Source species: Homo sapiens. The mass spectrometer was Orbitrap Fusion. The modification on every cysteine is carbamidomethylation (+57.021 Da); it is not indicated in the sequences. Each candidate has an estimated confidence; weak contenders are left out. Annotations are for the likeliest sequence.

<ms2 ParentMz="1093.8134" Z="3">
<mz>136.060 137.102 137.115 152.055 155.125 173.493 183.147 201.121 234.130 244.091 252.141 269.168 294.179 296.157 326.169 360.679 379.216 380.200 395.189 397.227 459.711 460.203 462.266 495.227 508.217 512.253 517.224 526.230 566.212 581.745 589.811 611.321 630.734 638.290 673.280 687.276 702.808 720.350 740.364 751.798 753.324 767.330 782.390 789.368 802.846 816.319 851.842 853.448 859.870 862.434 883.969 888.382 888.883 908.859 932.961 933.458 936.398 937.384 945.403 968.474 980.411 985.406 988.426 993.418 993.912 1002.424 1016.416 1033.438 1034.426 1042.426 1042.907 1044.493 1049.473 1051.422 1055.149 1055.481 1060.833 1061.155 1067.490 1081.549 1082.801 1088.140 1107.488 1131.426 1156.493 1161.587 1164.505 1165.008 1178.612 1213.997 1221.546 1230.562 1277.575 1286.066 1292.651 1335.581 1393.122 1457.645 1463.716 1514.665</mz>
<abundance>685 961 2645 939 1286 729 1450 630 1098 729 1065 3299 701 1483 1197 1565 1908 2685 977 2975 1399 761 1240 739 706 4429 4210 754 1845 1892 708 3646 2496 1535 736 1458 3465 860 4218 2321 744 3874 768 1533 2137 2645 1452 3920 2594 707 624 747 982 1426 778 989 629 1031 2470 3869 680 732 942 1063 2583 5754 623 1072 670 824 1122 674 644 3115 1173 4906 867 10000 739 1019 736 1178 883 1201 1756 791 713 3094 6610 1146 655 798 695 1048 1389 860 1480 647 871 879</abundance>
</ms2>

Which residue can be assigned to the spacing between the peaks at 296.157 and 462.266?
The interval measures 166.109 and matches arginine (R) with a heavy SILAC label, residue mass 166.109.

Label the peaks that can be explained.
155.125 = y1 +K(+8.01); 269.168 = y2 +N; 397.227 = y3 +Q; 512.253 = y4 +D; 611.321 = y5 +V; 740.364 = y6 +E; 853.448 = y7 +I; 968.474 = y8 +D; 1081.549 = y9 +I; 1178.612 = y10 +P; 589.811 = y10^2; 1292.651 = y11 +N; 1463.716 = y13 +GN; 296.157 = b2 +R(+10.01)E; 462.266 = b3 +R(+10.01); 720.350 = b5 +EE; 360.679 = b5^2; 1131.426 = b8 +S(+79.97)ED; 566.212 = b8^2; 630.734 = b9^2 +E; 687.276 = b10^2 +L; 751.798 = b11^2 +E; 816.319 = b12^2 +E; 851.842 = b13^2 +A; 908.859 = b14^2 +N; 1051.422 = b17^2 +GNN; 1156.493 = b19^2 +PI; 1213.997 = b20^2 +D; 137.115 = y1-H2O; 252.141 = y2-NH3; 379.216 = y3-H2O; 380.200 = y3-NH3; 495.227 = y4-NH3; 1161.587 = y10-NH3; 395.189 = b6-H3PO4^2; 459.711 = b7-H3PO4^2; 1033.438 = b8-H3PO4; 517.224 = b8-H3PO4^2; 581.745 = b9-H3PO4^2; 638.290 = b10-H3PO4^2; 702.808 = b11-H3PO4^2; 767.330 = b12-H3PO4^2; 802.846 = b13-H3PO4^2; 859.870 = b14-H3PO4^2; 888.382 = b15-H3PO4^2; 945.403 = b16-H3PO4^2; 1002.424 = b17-H3PO4^2; 1042.907 = b17-NH3^2; 1107.488 = b19-H3PO4^2; 1165.008 = b20-H3PO4^2; 1221.546 = b21-H3PO4^2; 1286.066 = b22-H3PO4^2; 1393.122 = b24-H3PO4^2; 1061.155 = precursor-H3PO4^3; 1088.140 = precursor-NH3^3; 244.091 = DQ internal; 326.169 = PID internal; 888.883 = b15-H3PO4^2+i; 1034.426 = b8-H3PO4+i

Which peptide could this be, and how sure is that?
R(+10.01)ER(+10.01)EES(+79.97)EDELEEANGNNPIDIEVDQNK(+8.01)
Assignment confidence: confident, 99%
Alternative assignments: none in contention

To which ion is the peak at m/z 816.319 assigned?
The annotation at m/z 816.319 is b12^2, which stands for the first 12 residues (REREESEDELEE), charge 2+.

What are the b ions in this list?
b2, b3, b5, b8, b9, b10, b11, b12, b13, b14, b17, b19 and b20.